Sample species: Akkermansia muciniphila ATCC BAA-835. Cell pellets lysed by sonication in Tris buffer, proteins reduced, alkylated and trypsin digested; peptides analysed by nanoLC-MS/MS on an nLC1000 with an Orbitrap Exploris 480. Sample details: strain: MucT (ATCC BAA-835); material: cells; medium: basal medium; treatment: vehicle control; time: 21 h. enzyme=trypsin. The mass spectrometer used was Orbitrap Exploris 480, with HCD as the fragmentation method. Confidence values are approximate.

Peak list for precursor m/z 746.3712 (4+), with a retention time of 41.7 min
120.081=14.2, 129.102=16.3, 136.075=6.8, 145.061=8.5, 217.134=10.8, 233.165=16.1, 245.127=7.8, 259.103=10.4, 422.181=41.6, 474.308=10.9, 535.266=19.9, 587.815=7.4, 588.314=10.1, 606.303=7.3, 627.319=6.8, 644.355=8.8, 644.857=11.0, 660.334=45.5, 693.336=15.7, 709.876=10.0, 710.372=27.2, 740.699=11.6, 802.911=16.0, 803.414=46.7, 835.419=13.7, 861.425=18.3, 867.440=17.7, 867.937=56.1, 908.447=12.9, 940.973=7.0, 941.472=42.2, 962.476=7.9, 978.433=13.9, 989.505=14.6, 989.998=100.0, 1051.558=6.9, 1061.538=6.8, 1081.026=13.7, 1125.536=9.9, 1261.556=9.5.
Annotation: 422.18 = y4; 535.27 = y5 +L; 606.30 = y6 +A; 693.34 = y7 +S; 861.43 = y9 +PA; 962.48 = y10 +T; 1125.54 = y11 +Y; 627.32 = y12^2+ +K; 978.43 = b8; 1261.56 = b11 +PGE; 1061.54 = b18^2+; 233.17 = a2; 120.08 = imm(F); 136.08 = imm(Y)
Match: LFDMAREDPGELELLKYTPASALGSCR (prob. 90%)
Modifications: none
Precursor mass error: -2.3 ppm
Explained intensity: 26%
Bond coverage: 10 of 26
Observed mass: 2981.456 Da
Residues whose order the peaks leave open: L1-D8, P9-E11, L12-L15, P19-A20, G24-R27